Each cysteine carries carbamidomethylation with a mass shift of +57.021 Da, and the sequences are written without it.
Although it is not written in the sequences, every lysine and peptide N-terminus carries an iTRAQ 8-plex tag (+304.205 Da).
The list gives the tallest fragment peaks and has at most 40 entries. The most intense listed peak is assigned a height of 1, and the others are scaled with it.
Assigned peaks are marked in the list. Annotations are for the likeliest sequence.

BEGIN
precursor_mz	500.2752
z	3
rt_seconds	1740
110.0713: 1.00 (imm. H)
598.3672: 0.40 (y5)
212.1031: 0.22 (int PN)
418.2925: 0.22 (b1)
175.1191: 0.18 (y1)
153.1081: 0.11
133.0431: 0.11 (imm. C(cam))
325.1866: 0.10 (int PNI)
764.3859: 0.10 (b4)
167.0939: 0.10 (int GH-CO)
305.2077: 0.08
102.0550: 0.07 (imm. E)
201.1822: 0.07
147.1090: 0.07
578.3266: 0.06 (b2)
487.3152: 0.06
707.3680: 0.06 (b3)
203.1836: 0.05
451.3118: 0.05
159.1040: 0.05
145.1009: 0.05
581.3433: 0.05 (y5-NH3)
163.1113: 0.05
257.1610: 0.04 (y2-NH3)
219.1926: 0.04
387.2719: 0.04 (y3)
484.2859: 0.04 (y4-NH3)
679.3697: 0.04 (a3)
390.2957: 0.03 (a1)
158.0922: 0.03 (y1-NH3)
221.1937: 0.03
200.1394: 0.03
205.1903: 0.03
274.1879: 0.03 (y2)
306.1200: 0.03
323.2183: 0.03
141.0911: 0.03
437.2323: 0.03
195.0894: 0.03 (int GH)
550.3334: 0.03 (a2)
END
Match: LCEGHPNIVR [confident, 99%]
Chemical formula: C57[13C]7H107N20[15N]O18S; Precursor error: +0.6 ppm; Bonds covered: 8 of 9; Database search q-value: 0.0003; Species: Capra hircus; Measured neutral mass: 1497.804 Da; Order not shown by the fragments: P6-N7

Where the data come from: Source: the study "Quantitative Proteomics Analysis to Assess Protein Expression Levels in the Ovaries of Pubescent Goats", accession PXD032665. This one is from Capra hircus. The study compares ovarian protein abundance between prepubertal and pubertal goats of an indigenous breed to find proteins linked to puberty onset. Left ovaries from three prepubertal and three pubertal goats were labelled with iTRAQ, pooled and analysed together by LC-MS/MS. Sample conditions: strain: Anhui white goat; material: ovary; itraq mix: prepubertal and pubertal ovaries. The digest was prepared with trypsin. Recorded on Q Exactive HF.